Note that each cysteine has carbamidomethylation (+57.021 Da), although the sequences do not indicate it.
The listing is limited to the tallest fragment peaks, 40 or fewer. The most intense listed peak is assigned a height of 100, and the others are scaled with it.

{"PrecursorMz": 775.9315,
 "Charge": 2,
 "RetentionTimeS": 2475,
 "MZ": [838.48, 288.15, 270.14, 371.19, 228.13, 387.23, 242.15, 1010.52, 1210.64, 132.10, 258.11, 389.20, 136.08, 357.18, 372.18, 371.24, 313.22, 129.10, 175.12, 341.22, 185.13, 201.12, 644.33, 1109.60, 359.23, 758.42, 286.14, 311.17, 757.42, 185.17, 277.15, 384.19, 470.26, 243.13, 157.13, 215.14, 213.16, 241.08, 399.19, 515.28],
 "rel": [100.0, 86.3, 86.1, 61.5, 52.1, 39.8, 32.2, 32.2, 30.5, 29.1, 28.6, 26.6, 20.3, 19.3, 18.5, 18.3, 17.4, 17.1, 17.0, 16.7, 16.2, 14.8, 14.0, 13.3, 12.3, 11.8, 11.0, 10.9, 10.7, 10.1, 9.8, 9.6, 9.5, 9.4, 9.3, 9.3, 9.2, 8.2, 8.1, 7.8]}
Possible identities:
* LAGVTVGDPQLEPVR (firm, 99%)
Matched intensity: 43% | Bonds covered: 8 of 14 | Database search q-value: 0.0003 | Observed mass: 1549.848 Da
Matched peaks:
157.13 a2
175.12 y1
185.13 b2
228.13 int AGV
242.15 b3
313.22 a4
341.22 b4
371.19 int QLE
371.24 y3
838.48 y7
1010.52 y9
1109.60 y10
1210.64 y11

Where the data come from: enzyme=trypsin. MS instrument: Q Exactive | fragmentation: HCD.